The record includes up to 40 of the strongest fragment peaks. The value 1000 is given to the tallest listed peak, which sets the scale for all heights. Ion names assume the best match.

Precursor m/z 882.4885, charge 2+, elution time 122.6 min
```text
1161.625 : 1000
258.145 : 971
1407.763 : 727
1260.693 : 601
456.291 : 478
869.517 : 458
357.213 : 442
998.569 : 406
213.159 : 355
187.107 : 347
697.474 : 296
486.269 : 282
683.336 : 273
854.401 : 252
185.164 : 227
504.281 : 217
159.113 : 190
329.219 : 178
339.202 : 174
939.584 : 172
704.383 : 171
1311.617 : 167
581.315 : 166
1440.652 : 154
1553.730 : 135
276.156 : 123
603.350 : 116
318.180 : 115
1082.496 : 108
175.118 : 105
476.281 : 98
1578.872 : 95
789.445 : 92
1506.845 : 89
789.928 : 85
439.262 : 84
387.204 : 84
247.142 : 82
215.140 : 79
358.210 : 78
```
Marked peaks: 175.118 -> y1 +R; 456.291 -> y4 +PLA; 697.474 -> y6 +LK; 869.517 -> y8 +GD; 998.569 -> y9 +E; 1161.625 -> y10 +Y; 581.315 -> y10²⁺; 1260.693 -> y11 +V; 1407.763 -> y12 +F; 704.383 -> y12²⁺; 789.445 -> y14²⁺ +AV; 187.107 -> b2 +SV; 258.145 -> b3 +A; 357.213 -> b4 +V; 504.281 -> b5 +F; 603.350 -> b6 +V; 439.262 -> y4-NH3; 339.202 -> b4-H2O; 486.269 -> b5-H2O; 159.113 -> a2; 329.219 -> a4; 247.142 -> internal VF; 318.180 -> internal AVF
Call: SVAVFVYEGDLKPLAR [99%]
Calculated mass: 1762.9618 Da | Precursor error: +0.4 ppm | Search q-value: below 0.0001 | Protein match: Probable cytosol aminopeptidase (pepA, O67868)

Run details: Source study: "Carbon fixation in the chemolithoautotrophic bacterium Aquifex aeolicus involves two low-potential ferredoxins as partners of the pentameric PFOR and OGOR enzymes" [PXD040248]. Source species: Aquifex aeolicus. Conditions of this sample: strain: VF5; material: cells; medium: SME mineral medium with thiosulfate under H2/CO2; time: late exponential phase; extract: total protein extract (5% SDS), S-Trap digestion. Enzyme: trypsin. Spectra were recorded on Q Exactive using HCD fragmentation.